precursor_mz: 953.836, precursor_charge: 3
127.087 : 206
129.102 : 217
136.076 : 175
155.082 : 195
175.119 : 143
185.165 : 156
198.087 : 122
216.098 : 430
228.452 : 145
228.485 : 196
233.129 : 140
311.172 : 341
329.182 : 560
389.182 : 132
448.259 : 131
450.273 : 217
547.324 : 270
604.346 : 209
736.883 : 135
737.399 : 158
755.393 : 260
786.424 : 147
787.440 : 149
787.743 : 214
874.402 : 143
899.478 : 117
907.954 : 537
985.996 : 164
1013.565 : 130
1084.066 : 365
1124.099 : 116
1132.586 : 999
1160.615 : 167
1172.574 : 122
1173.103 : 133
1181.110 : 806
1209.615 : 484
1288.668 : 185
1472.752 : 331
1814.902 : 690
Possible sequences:
* QSLLGPPPVGVPMNPSQFNLSGRNPQK (confident)
Mods: none; Chemical formula: C126H203N37O37S; Calculated monoisotopic mass: 2858.4861 Da; Organism: Homo sapiens; Observed mass: 2858.486 Da
Explained peaks: 127.09 internal GP-CO; 129.10 y1-H2O; 155.08 internal GP; 198.09 b2-H2O; 216.10 b2; 311.17 b3-H2O; 329.18 b3; 448.26 internal PPPVG; 450.27 internal PPVGV; 547.32 internal PPPVGV; 736.88 y13++; 786.42 y7; 907.95 y16++; 986.00 y18++; 1084.07 y20++; 1132.59 y21++; 1160.62 y10; 1181.11 y22++; 1209.62 y23++; 1288.67 y11; 1472.75 y13; 1814.90 y16

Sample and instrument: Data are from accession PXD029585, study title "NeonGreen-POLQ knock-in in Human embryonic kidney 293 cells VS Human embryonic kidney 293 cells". Source organism: Homo sapiens. Recorded for this sample: strain: HEK-293T; material: nuclear extract; extract: mNeonGreen-Trap immunoprecipitation. Digestion: trypsin. Instrument: Orbitrap Exploris 480, HCD.